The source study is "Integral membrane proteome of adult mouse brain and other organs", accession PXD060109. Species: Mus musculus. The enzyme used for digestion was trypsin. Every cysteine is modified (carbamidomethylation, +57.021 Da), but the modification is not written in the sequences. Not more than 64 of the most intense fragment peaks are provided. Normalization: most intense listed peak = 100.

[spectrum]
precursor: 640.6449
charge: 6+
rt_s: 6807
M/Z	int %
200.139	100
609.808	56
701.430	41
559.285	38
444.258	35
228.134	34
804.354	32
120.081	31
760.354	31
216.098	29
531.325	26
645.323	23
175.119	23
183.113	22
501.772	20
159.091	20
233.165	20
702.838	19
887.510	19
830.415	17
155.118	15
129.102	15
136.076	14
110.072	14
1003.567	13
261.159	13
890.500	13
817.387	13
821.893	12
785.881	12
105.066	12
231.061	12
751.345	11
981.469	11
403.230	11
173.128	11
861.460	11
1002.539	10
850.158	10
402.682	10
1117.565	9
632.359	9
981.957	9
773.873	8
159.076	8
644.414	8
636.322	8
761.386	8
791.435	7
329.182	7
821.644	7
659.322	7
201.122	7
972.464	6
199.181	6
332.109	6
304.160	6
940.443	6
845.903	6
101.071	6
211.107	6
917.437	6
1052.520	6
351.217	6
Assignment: NLSQILSDREEIAHHM(+15.99)QSTLDDATDDWGIKVER
Probability: 90%
Competing matches: none
Calculated monoisotopic mass: 3837.8228 Da | Precursor mass error: +0.8 ppm | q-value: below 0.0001 | Source protein: Stomatin (Stom, P54116) | Location: 159-191 | Organism: Mus musculus
Ion assignments:
- 175.12: y1
- 304.16: y2
- 403.23: y3
- 531.33: y4
- 644.41: y5
- 701.43: y6
- 351.22: y6(2+)
- 887.51: y7
- 444.26: y7(2+)
- 1002.54: y8
- 501.77: y8(2+)
- 1117.57: y9
- 559.29: y9(2+)
- 609.81: y10(2+)
- 645.32: y11(2+)
- 702.84: y12(2+)
- 760.35: y13(2+)
- 228.13: b2
- 636.32: y11-H2O(2+)
- 751.35: y13-H2O(2+)
- 211.11: b2-NH3
- 200.14: a2
- 173.13: int(LS-CO)
- 183.11: int(LS-H2O)
- 201.12: int(LS)
- 216.10: int(SQ)
- 231.06: int(DD)
- 329.18: int(LSQ)
- 332.11: int(TDD)
- 101.07: immonium Q
- 110.07: immonium H
- 159.09: immonium W